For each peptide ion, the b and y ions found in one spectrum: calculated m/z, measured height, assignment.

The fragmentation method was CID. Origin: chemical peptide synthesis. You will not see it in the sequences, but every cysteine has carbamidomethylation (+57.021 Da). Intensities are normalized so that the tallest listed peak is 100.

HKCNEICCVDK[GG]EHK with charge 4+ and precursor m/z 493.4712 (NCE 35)
-----
147.113=4 = y1
213.600=3 = b3++
257.465=2 = y5+++
261.459=2 = b6+++
266.161=12 = b2
270.621=6 = b4++
284.172=12 = y2
290.487=6 = y6+++
314.802=2 = b7+++
328.180=35 = y4++
335.142=11 = b5++
343.831=1 = y7+++
385.693=11 = y5++
391.684=34 = b6++
397.174=8 = y8+++
401.169=4 = b9+++
413.214=10 = y3
426.192=6 = b3
434.869=7 = y9+++
435.227=15 = y6++
439.511=3 = b10+++
471.700=21 = b7++
515.243=13 = y7++
515.898=9 = y11+++
520.224=10 = b11+++
540.235=5 = b4
551.715=40 = b8++
563.238=11 = b12+++
569.241=9 = y12+++
595.258=100 = y8++
601.249=16 = b9++
608.924=27 = b13+++
611.940=11 = y13+++
651.800=45 = y9++
655.352=19 = y4
658.763=36 = b10++
669.277=8 = b5
716.321=6 = y10++
770.379=29 = y5
773.343=2 = y11++
779.832=3 = b11++
782.361=6 = b6
844.353=2 = b12++
853.358=2 = y12++
869.448=5 = y6
942.392=1 = b7
1029.478=3 = y7
-----

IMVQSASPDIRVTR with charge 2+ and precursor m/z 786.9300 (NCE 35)
-----
245.132=4 = b2
276.167=2 = y2
344.200=2 = b3
375.235=4 = y3
428.754=2 = y7++
472.259=6 = b4
507.788=1 = y9++
531.336=5 = y4
551.304=4 = y10++
559.291=2 = b5
615.333=6 = y11++
630.328=5 = b6
644.420=100 = y5
664.868=17 = y12++
699.874=6 = b13++
717.360=5 = b7
730.388=8 = y13++
759.447=4 = y6
814.413=2 = b8
856.500=11 = y7
929.440=16 = b9
943.532=6 = y8
1014.569=3 = y9
1042.524=2 = b10
1101.601=5 = y10
1198.625=4 = b11
1229.660=1 = y11
1297.693=2 = b12
1328.728=2 = y12
1398.741=11 = b13
-----

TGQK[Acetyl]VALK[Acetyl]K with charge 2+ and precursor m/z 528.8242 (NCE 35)
-----
159.076=2 = b2
287.135=7 = b3
317.218=37 = y2
370.719=1 = b7++
385.760=2 = y6++
430.302=40 = y3
449.790=50 = y7++
455.771=3 = b8++
457.241=45 = b4
478.300=14 = y8++
501.340=100 = y4
556.309=34 = b5
600.408=73 = y5
627.346=18 = b6
740.430=16 = b7
770.513=51 = y6
898.572=4 = y7
910.536=45 = b8
955.594=1 = y8
-----

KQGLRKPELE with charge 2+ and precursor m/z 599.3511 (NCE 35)
-----
257.161=3 = b2
261.145=6 = y2
404.761=1 = b7++
442.764=1 = y7++
469.283=21 = b8++
471.274=4 = y8++
487.240=16 = y4
525.825=93 = b9++
535.304=100 = y9++
583.367=12 = b5
615.335=7 = y5
711.462=32 = b6
771.436=7 = y6
808.515=2 = b7
884.520=4 = y7
937.558=7 = b8
941.541=54 = y8
1050.642=2 = b9
1069.600=19 = y9
-----

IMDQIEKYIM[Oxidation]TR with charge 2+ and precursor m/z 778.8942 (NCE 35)
-----
245.132=4 = b2
276.167=11 = y2
360.159=10 = b3
414.226=2 = y6++
423.202=18 = y3
429.723=3 = b7++
488.217=27 = b4
535.289=4 = y8++
536.286=25 = y4
567.797=19 = b9++
599.318=52 = y9++
601.301=24 = b5
641.315=4 = b10++
656.832=69 = y10++
699.349=74 = y5
722.352=45 = y11++
730.344=19 = b6
827.444=63 = y6
858.439=11 = b7
956.487=100 = y7
1021.502=27 = b8
1069.571=33 = y8
1134.586=22 = b9
1197.630=5 = y9
1281.622=4 = b10
1312.657=11 = y10
1382.669=5 = b11
-----